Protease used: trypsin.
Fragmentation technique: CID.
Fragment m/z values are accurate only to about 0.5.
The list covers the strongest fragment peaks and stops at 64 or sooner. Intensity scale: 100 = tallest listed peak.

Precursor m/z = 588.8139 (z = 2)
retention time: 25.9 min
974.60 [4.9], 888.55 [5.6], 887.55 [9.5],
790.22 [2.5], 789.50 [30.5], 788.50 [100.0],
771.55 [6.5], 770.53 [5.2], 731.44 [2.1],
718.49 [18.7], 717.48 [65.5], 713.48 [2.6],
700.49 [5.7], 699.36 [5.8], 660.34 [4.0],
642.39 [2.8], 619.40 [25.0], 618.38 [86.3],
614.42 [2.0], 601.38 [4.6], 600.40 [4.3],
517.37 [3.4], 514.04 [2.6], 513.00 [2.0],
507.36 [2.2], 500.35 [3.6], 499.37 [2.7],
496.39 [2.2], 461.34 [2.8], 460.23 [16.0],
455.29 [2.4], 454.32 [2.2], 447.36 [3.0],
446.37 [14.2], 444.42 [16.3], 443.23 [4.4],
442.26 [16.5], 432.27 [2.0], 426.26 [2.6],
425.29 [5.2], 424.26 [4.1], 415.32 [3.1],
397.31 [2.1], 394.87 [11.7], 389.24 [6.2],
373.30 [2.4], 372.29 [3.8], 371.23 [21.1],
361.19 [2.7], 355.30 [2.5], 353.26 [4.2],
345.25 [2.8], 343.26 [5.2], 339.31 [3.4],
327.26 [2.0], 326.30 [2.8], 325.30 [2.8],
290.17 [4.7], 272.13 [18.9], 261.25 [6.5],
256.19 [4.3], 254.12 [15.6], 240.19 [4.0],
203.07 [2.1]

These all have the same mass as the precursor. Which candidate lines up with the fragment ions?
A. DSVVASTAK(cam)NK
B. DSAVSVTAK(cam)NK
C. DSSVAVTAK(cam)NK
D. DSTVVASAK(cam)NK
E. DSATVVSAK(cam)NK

Selected: C, DSSVAVTAK(cam)NK.

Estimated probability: 90%
Interpreted peaks:
ion	m/z
y2	261.25
y3	446.37
y4	517.37
y5	618.38
y6	717.48
y7	788.50
y7++	394.87
y8	887.55
y8++	444.42
y9	974.60
b2	203.07
b3	290.17
b4	389.24
b5	460.23
b7	660.34
b8	731.44
y4-H2O	499.37
y4-NH3	500.35
y5-H2O	600.40
y5-NH3	601.38
y6-H2O	699.36
y7-H2O	770.53
y7-NH3	771.55
b3-H2O	272.13
b4-H2O	371.23
b5-H2O	442.26
b7-H2O	642.39
b8-H2O	713.48
a4	361.19
a5	432.27
b4-H2O isotope	372.29
b5-H2O isotope	443.23
y3 isotope	447.36
b5 isotope	461.34
y5 isotope	619.40
y6 isotope	718.49
y7 isotope	789.50